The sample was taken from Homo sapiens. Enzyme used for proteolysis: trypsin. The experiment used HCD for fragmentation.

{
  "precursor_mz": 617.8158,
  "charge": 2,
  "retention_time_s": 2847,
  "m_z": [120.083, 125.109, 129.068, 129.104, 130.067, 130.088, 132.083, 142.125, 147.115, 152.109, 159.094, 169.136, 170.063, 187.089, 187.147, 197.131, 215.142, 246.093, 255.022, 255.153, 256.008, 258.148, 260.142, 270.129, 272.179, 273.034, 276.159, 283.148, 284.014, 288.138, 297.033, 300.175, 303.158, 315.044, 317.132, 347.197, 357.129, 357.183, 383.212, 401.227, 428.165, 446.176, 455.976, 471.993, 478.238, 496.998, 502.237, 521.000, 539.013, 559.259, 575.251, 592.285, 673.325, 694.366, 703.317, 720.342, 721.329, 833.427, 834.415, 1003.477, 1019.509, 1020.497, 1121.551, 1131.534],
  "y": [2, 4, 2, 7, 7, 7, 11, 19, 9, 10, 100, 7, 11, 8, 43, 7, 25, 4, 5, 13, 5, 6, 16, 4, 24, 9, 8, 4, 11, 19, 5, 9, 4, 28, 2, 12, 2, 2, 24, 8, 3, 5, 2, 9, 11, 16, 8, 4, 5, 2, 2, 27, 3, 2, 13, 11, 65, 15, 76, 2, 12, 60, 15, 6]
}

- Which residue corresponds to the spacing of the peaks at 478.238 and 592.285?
  Gap: 114.047 | Match: asparagine (N) | Residue mass: 114.043

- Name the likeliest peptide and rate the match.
  LTWLQ[+0.9840]NMAEK [99%]

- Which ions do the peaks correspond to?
  y1-18 at 129.104, y1-17 at 130.088, y1 at 147.115, imm. W at 159.094, a2 at 187.147, b2-18 at 197.131, b2 at 215.142, internal NM at 246.093, y2-18 at 258.148, internal TW-28 at 260.142, internal TW-18 at 270.129, internal WL-28 at 272.179, y2 at 276.159, internal TW at 288.138, internal WL at 300.175, internal NMA at 317.132, y3 at 347.197, internal LQ[+0.9840]N at 357.183, b3-18 at 383.212, b3 at 401.227, internal Q[+0.9840]NMA at 446.176, y4 at 478.238, y8-17^2+ at 502.237, y5 at 592.285, y6-18 at 703.317, y6 at 721.329, y7 at 834.415, y8-17 at 1003.477, y8 at 1020.497, y9 at 1121.551

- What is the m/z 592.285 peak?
  The ion observed at m/z 592.285 is y5. It represents the last 5 residues (NMAEK), charge 1+.

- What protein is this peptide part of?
  Dedicator of cytokinesis protein 8 (DOCK8, Q8NF50), residues 1642 to 1651.